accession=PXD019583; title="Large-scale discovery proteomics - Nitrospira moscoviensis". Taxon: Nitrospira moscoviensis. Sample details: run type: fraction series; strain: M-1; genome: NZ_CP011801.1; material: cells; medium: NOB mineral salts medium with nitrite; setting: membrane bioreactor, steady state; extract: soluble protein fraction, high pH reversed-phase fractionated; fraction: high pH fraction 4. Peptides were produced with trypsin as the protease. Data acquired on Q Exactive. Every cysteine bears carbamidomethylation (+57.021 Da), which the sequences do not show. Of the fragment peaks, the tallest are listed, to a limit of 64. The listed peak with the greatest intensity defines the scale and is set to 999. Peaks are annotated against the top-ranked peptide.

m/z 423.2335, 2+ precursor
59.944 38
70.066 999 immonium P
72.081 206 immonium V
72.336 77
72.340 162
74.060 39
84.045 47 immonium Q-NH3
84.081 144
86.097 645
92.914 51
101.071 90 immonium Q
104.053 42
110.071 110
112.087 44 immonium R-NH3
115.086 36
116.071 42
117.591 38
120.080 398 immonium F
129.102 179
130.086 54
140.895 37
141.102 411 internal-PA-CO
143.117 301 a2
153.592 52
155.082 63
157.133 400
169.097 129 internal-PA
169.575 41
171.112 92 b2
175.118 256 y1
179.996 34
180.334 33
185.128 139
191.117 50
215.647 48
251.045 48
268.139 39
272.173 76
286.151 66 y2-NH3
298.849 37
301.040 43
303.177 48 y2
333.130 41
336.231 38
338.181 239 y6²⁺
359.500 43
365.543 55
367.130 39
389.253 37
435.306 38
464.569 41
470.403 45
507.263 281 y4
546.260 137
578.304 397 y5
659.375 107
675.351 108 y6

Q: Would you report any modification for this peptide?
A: None.

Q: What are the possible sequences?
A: AVPAGFQR
How sure: 99%
Could also be: -

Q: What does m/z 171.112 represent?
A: Peak m/z 171.112 -> b2: the first 2 residues (AV), charge 1+.

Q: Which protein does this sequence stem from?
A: Putative Universal stress protein UspA (Modular protein) (NITMOv2_0498, A0A0K2G7V8), residues 531 to 538.